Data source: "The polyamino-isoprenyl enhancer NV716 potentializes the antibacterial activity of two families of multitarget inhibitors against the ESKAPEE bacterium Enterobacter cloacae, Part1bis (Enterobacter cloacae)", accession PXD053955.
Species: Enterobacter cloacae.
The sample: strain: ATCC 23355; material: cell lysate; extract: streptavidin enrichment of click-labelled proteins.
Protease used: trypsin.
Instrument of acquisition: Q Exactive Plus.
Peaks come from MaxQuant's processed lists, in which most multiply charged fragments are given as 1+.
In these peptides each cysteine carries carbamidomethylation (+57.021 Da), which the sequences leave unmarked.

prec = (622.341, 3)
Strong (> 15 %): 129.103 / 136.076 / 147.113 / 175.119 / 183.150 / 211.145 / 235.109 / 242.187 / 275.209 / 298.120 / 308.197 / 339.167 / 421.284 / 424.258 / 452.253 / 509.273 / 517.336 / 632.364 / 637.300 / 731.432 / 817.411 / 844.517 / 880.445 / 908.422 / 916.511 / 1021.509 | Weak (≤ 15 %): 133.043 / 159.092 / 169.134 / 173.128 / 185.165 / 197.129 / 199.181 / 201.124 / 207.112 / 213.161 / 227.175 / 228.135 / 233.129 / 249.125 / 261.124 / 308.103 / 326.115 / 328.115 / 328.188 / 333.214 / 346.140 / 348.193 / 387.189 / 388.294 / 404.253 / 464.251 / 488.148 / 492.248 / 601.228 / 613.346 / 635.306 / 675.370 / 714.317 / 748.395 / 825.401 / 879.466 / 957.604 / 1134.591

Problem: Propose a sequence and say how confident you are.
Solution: {"LPPLPDDCILVDLASVK": "firm, 99%"}

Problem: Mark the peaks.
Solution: 129.103 (y1-18); 133.043 (Imm-C(cam)); 147.113 (y1); 183.150 (a2); 185.165 (int LV-28); 199.181 (int IL-28); 211.145 (b2); 213.161 (int LV); 227.175 (int IL); 308.197 (b3); 328.115 (int PDD); 328.188 (int LVD); 333.214 (y3); 387.189 (int DLAS); 404.253 (y4); 421.284 (b4); 488.148 (int PDDC); 517.336 (y5); 601.228 (int PDDCI); 632.364 (y6); 635.306 (int PPLPDD); 714.317 (int PDDCIL); 731.432 (y7); 748.395 (b7); 844.517 (y8); 908.422 (b8); 957.604 (y9); 1021.509 (b9); 1134.591 (b10)

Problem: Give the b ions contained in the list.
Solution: b2, b3, b4, b7, b8, b9 and b10.